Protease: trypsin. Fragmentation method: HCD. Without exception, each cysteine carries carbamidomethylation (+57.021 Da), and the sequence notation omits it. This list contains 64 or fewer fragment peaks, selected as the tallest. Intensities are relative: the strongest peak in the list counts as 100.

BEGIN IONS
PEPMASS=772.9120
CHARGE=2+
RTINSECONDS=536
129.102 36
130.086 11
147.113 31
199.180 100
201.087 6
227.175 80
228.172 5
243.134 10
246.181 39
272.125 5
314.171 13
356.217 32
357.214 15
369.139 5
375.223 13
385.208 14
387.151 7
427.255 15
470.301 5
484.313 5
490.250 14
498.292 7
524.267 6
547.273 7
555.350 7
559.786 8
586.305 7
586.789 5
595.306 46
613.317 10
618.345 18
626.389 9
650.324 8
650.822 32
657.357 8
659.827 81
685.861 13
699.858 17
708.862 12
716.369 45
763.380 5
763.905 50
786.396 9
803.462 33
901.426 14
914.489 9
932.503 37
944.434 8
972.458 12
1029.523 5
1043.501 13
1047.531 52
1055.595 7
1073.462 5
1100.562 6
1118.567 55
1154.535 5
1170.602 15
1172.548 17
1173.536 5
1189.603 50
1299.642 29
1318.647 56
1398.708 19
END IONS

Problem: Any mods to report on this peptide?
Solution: No modification to report.

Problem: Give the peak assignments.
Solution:
y1 +K 147.113
y2 +V 246.181
y3 +E 375.223
y4 +D 490.250
y5 +K 618.345
y7 +GK 803.462
y8 +E 932.503
y9 +D 1047.531
y9 2+ 524.267
y10 +A 1118.567
y10 2+ 559.786
y11 +A 1189.603
y11 2+ 595.306
y12 +E 1318.647
y12 2+ 659.827
y13 2+ +L 716.369
b2 +LL 227.175
b3 +E 356.217
b4 +A 427.255
b5 +A 498.292
b6 +D 613.317
b11 1170.602
b12 +E 1299.642
b12 2+ 650.324
b13 +V 1398.708
b13 2+ 699.858
y1-H2O 129.102
y1-NH3 130.086
y2-H2O 228.172
y3-H2O 357.214
y8-H2O 914.489
y9-H2O 1029.523
y10-H2O 1100.562
y11-H2O 2+ 586.305
y11-NH3 2+ 586.789
y12-H2O 2+ 650.822
a2 199.180
precursor-H2O 2+ 763.905
EA internal 201.087
LE internal 243.134
EAA internal 272.125
LEA internal 314.171
LEAA internal 385.208
EAAD internal 387.151

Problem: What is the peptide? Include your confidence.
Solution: LLEAADEGKKDEVK
Reliability: 99%
Alternatives: none

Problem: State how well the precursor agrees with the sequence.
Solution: Since the calculated m/z is 772.9120, the error works out to +0.1 ppm.